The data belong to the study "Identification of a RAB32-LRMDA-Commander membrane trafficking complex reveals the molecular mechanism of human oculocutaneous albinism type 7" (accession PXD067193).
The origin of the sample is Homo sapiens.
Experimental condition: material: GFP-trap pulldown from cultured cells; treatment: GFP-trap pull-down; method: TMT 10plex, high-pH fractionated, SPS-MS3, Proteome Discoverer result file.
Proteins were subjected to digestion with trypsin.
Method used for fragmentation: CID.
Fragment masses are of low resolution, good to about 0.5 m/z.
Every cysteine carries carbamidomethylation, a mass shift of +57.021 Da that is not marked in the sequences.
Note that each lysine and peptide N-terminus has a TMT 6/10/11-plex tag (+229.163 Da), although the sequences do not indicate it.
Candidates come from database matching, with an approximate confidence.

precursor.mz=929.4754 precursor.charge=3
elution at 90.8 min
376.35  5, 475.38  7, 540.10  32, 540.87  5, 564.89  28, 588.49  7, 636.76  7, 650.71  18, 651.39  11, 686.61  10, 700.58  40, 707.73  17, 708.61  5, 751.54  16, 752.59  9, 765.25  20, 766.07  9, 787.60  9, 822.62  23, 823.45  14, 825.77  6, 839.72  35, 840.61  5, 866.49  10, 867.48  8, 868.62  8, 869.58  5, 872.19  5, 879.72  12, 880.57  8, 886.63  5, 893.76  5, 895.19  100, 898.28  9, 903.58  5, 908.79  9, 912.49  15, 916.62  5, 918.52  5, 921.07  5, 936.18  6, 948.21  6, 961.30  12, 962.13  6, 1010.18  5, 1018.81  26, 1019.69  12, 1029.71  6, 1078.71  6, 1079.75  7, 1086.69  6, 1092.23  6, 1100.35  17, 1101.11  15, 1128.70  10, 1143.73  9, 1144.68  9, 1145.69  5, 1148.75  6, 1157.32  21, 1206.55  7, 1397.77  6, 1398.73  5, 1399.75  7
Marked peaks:
* 376.35 = y1
* 475.38 = y2
* 540.10 = b5 2+
* 588.49 = y3
* 686.61 = b2
* 707.73 = b8 2+
* 751.54 = y4
* 752.59 = y4 M+1
* 765.25 = b9 2+
* 822.62 = b10 2+
* 866.49 = y5
* 879.72 = b11 2+
* 903.58 = y13-H2O 2+
* 912.49 = y13 2+
* 961.30 = b12 2+
* 1018.81 = b13 2+
* 1029.71 = y6
* 1078.71 = b5
* 1100.35 = b14 2+ or y16 2+
* 1143.73 = y7
Putative IDs: {"KVYNDGYDDDNYDYIVK": "very strong, 99%"}
Mods: only the fixed ones
Elemental formula: C118[13C]12H191N24[15N]3O40
Share of listed intensity explained: 34%
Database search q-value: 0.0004
Protein match: Dual specificity tyrosine-phosphorylation-regulated kinase 1A (DYRK1A, Q13627)
Species: Homo sapiens
Neutral mass: 2785.404 Da
Order not shown by the fragments: K1-V2, Y3-N4, G6-D8